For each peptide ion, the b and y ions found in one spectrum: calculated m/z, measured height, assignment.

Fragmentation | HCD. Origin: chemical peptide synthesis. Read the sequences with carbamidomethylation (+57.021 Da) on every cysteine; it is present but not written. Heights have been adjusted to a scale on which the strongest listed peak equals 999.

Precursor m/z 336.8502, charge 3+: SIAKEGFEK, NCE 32
147.113 / 410 y1
201.123 / 110 b2
276.155 / 250 y2
369.195 / 160 y6^2+
404.714 / 140 y7^2+
423.224 / 150 y3
480.245 / 519 y4
609.288 / 999 y5
737.383 / 160 y6
808.420 / 110 y7

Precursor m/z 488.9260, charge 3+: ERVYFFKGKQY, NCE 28
182.081 / 619 y1
274.645 / 40 b4^2+
286.151 / 60 b2
310.140 / 160 y2
312.179 / 200 y5^2+
348.179 / 60 b5^2+
385.219 / 210 b3
385.713 / 180 y6^2+
438.235 / 60 y3
459.248 / 80 y7^2+
495.256 / 669 y4
514.272 / 60 b8^2+
548.283 / 789 b4
578.319 / 999 b9^2+
590.313 / 100 y9^2+
623.351 / 539 y5
642.348 / 659 b10^2+
695.351 / 889 b5
770.420 / 220 y6
842.420 / 649 b6

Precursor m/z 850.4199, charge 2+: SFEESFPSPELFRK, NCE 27
235.108 / 120 b2
303.214 / 30 y2
364.150 / 110 b3
450.282 / 30 y3
487.277 / 50 y8^2+
493.193 / 70 b4
560.811 / 30 y9^2+
563.366 / 40 y4
580.225 / 90 b5
604.327 / 20 y10^2+
668.848 / 40 y11^2+
727.293 / 30 b6
733.370 / 70 y12^2+
789.462 / 110 y6
876.494 / 70 y7
973.547 / 999 y8
1120.615 / 150 y9
1207.647 / 160 y10
1336.690 / 60 y11
1465.732 / 40 y12

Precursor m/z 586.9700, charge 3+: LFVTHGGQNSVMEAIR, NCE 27
175.119 / 90 y1
261.160 / 190 b2
288.203 / 20 y2
310.165 / 80 y5^2+
359.240 / 110 y3
359.699 / 20 y6^2+
420.722 / 20 b8^2+
477.743 / 40 b9^2+
488.283 / 280 y4
521.259 / 170 b10^2+
619.323 / 999 y5
649.817 / 190 y12^2+
700.341 / 140 y13^2+
700.835 / 60 b13^2+
718.392 / 240 y6
749.875 / 599 y14^2+
805.424 / 120 y7
823.409 / 310 y15^2+
840.436 / 100 b8
919.467 / 40 y8
954.479 / 60 b9
1041.511 / 110 b10
1104.547 / 20 y10
1140.580 / 50 b11
1161.568 / 50 y11

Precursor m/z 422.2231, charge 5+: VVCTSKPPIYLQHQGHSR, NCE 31
175.119 / 170 y1
199.144 / 200 b2
262.151 / 170 y2
292.649 / 50 y5^2+
338.178 / 30 b6^2+
359.175 / 60 b3
361.178 / 410 y6^2+
375.856 / 20 y9^3+
386.705 / 20 b7^2+
399.210 / 110 y3
425.207 / 90 y7^2+
435.231 / 30 b8^2+
445.902 / 90 y11^3+
456.231 / 609 y4
478.253 / 280 y12^3+
481.749 / 340 y8^2+
547.254 / 30 b5
563.281 / 619 y9^2+
583.645 / 20 y15^3+
584.290 / 519 y5
619.823 / 150 y10^2+
636.988 / 90 y16^3+
668.349 / 420 y11^2+
675.349 / 20 b6
716.876 / 999 y12^2+
721.349 / 609 y6
772.402 / 20 b7
849.407 / 340 y7
962.492 / 130 y8
1125.555 / 110 y9
1238.639 / 20 y10
1335.692 / 20 y11

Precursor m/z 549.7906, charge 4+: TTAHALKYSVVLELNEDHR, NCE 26
156.593 / 71 y2^2+
203.103 / 214 b2
312.178 / 357 y2
335.649 / 143 y5^2+
392.191 / 285 y6^2+
427.205 / 214 y3
443.743 / 143 b8^2+
456.712 / 143 y7^2+
482.236 / 143 b5
487.259 / 143 b9^2+
491.916 / 71 y12^3+
513.254 / 357 y8^2+
536.793 / 285 b10^2+
556.247 / 357 y4
562.788 / 428 y9^2+
572.309 / 143 y14^3+
586.327 / 285 b11^2+
595.320 / 214 b6
595.988 / 143 y15^3+
612.323 / 214 y10^2+
641.674 / 285 y16^3+
642.869 / 214 b12^2+
655.839 / 357 y11^2+
665.353 / 999 y17^3+
670.290 / 642 y5
699.036 / 214 y18^3+
707.390 / 571 b13^2+
723.415 / 143 b7
737.370 / 214 y12^2+
763.932 / 71 b14^2+
783.374 / 143 y6
886.478 / 143 b8
912.417 / 143 y7